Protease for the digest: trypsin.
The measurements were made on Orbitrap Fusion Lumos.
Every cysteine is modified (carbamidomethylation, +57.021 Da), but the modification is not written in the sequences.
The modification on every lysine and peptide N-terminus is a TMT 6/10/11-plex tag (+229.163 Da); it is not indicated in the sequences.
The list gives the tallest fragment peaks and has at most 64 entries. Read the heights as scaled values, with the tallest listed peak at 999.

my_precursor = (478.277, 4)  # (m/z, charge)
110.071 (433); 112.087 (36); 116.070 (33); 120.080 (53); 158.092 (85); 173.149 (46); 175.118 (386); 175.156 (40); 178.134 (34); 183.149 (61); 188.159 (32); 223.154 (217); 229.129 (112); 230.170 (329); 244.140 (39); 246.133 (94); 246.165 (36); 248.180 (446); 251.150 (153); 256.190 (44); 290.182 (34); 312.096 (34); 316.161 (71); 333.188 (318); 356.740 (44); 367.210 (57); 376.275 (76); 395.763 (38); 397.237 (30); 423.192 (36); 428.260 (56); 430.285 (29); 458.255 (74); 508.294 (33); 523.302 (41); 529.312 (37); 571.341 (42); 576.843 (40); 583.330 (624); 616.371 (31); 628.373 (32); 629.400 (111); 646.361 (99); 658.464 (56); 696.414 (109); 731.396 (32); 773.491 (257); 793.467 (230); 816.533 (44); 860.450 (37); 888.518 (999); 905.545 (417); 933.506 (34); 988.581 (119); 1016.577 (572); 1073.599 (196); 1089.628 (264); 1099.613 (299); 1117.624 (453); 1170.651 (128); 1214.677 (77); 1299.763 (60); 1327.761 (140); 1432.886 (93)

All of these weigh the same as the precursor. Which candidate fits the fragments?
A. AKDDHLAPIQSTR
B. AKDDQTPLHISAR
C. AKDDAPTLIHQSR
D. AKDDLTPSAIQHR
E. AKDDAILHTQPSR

AKDDQTPLHISAR, candidate B. b and y ions matched: 5 for A, 13 for B, 4 for C, 4 for D and 4 for E.

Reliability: 0.99
Peak assignments: b4 = 888.518 | y5 = 583.330 | b5 = 1016.577 | b6 = 1117.624 | imm. H = 110.071 | y1 = 175.118 | cleaved tag = 230.170 | y3 = 333.188 | b6-H2O = 1099.613 | a6 = 1089.628 | b3 = 773.491 | y7 = 793.467 | internal LH-CO = 223.154 | internal LH = 251.150 | b8 = 1327.761 | a5 = 988.581 | y2-NH3 = 229.129 | y6 = 696.414 | y1-NH3 = 158.092 | b7 = 1214.677 | y3-NH3 = 316.161 | a8 = 1299.763 | y4-H2O = 428.260 | b2 = 658.464 | imm. R-NH3 = 112.087 | y7²⁺ = 397.237